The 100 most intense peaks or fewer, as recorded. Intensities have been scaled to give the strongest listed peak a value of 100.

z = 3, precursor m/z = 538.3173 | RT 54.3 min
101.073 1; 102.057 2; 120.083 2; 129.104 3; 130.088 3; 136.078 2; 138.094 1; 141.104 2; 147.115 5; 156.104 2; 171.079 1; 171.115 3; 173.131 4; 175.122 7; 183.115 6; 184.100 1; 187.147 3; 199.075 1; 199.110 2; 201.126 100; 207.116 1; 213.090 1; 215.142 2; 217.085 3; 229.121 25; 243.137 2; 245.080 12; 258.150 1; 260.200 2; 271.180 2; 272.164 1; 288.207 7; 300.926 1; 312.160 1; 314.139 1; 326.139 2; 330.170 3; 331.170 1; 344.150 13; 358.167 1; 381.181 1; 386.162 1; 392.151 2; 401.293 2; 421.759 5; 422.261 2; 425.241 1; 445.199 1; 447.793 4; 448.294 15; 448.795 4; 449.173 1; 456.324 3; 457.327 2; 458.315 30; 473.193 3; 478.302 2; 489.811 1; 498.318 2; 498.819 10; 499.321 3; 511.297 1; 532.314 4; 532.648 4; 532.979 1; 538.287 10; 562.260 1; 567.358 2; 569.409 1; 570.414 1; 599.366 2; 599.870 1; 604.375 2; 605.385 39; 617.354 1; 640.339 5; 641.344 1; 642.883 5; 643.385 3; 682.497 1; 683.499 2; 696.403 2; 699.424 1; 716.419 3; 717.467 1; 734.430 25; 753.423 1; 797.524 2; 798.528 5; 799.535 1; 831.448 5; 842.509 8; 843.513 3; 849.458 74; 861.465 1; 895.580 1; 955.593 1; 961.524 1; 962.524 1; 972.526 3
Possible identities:
  QSLSLEIPKDLLEK, 90%
PTMs: none
Molecular formula: C72H125N17O24
Calculated monoisotopic mass: 1611.9083 Da
Protein: Cellulose synthase (CKN69_04575, A0A7Z8CZB3)
Residues: 110-123
Species: Carnobacterium divergens
Observed mass: 1611.930 Da
Residues whose order the peaks leave open: Q1-S2, L5-E6, P8-K9, D10-E13
Peak assignments: 734.430 y13-NH3 2+; 842.509 y7; 642.883 y11 2+; 421.759 y7 2+; 147.115 y1; 640.339 b6-H2O; 532.314 precursor-H2O 3+; 532.648 precursor-H2O 3+ isotope; 129.104 y1-H2O; 843.513 y7 isotope; 643.385 y11 2+ isotope; 130.088 y1-NH3; 599.366 y10 2+; 422.261 y7 2+ isotope; 102.057 immonium E; 478.302 y8 2+; 753.423 b7-H2O; 641.344 b6-H2O isotope; 955.593 y8; 312.160 b3-NH3; 101.073 a1; 599.870 y10 2+ isotope; 617.354 y5; 199.075 b2-NH3; 511.297 b5-H2O; 532.979 precursor-H2O 3+ 2nd isotope; 699.424 y12 2+; 258.150 y2-H2O
Likely interfering peptide: DLDEFGIIR (2+, m/z 539.29): 175.122 y1; 229.121 b2; 288.207 y2; 344.150 b3; 401.293 y3; 458.315 y4; 473.193 b4; 605.385 y5; 849.458 y7

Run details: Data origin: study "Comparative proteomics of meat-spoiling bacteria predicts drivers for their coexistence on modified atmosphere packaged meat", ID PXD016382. Sample conditions: material: bacterial cells; medium: meat simulation medium; time: exponential growth phase. Cleaved with trypsin. Measured on Q Exactive HF-X (HCD).